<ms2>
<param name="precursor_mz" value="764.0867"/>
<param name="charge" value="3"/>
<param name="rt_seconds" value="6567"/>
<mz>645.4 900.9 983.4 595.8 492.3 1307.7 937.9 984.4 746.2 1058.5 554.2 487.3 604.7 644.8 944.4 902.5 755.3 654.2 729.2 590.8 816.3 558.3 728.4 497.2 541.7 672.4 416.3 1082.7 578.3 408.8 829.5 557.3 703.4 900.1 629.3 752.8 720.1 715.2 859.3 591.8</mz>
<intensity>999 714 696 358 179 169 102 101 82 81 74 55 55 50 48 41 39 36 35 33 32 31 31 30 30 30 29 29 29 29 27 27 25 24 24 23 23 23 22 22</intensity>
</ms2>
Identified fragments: y3 at 416.3, y4 at 487.3, y5 at 558.3, y6 at 629.3, y8 at 829.5, y10 at 983.4, y10^2 at 492.3, y11 at 1082.7, y11^2 at 541.7, b5 at 703.4, b6 at 816.3, b7 at 944.4, b10 at 1307.7, b10^2 at 654.2, b16^2 at 902.5, b17^2 at 937.9, b19^2 at 1058.5, b10-H2O^2 at 645.4, y10 13C at 984.4
Peptide: (+229.16)-ATGMLLQYTVPGAEAAAQLR, probability 0.99
Backbone bonds with an ion: 11 of 19; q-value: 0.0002; Protein: Zinc finger FYVE domain-containing protein 21 (Zfyve21, Q8VCM3); Protein positions: 181-200; Residues the ladder does not order: A1-L5, Y8-T9, P11-G12, A13-E14, Q18-L19

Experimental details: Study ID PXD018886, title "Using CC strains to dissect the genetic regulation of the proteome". This one is from Mus musculus. Sample conditions: material: liver; strain: Collaborative Cross inbred strains (mixed); mixed: 10 Collaborative Cross mice of both sexes plus pooled reference channel. Digestion: trypsin. The measurements used Orbitrap Fusion Lumos as the mass spectrometer and CID for fragmentation. Fragments were measured at unit resolution, so match them within 0.5 m/z.